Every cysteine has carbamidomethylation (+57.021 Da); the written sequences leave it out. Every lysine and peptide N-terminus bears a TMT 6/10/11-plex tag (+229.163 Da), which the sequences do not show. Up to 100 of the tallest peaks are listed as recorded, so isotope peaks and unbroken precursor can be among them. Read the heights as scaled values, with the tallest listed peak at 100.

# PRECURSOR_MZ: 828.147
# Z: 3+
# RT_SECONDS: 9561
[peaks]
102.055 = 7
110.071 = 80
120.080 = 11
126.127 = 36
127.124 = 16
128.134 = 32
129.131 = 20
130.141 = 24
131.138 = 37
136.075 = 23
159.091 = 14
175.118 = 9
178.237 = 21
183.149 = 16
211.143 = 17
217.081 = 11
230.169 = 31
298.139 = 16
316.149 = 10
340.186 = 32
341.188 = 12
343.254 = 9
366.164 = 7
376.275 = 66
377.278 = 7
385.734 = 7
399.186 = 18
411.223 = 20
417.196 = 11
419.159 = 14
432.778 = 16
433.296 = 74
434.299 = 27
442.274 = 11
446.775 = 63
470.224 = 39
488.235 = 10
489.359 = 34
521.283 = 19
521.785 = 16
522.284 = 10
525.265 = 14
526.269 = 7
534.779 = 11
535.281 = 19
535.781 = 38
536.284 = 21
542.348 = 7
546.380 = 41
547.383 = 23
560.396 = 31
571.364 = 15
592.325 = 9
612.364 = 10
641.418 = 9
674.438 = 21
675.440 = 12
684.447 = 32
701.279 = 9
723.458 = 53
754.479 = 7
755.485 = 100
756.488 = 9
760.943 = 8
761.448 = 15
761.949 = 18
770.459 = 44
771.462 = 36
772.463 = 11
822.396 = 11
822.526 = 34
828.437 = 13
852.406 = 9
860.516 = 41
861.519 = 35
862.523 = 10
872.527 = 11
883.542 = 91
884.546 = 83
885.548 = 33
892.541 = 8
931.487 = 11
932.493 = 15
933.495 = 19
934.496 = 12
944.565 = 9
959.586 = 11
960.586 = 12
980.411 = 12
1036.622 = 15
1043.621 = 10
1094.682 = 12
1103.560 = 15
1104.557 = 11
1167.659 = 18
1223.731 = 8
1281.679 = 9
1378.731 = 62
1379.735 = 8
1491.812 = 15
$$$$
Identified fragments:
mz,ion
102.055,imm. E
110.071,imm. H
120.080,imm. F
126.127,tag reporter
127.124,tag reporter
128.134,tag reporter
129.131,tag reporter
130.141,tag reporter
131.138,tag reporter
175.118,y1
230.169,whole tag
343.254,b1
446.775,b6++
571.364,b3
684.447,b4
755.485,b5
756.488,b5 isotope
892.541,b6
1281.679,y10
1378.731,y11
1379.735,y11 isotope
1491.812,y12
Rank 1: IVELAHVLPTEENFLLLFR, probability 0.99
Molecular formula: C115[13C]4H189N26[15N]O30
Backbone bonds with an ion: 9 of 18
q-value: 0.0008
Protein match: Calbindin (CALB1, A0ABI7YP69)
Neutral mass: 2481.419 Da
Order not shown by the fragments: V2-E3, T10-F18

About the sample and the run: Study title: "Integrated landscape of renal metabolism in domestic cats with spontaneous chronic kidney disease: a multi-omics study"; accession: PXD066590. Sample species: Felis catus. Conditions of this sample: material: kidney cortex. Protease: trypsin. The experiment used Orbitrap Fusion Lumos as its mass spectrometer.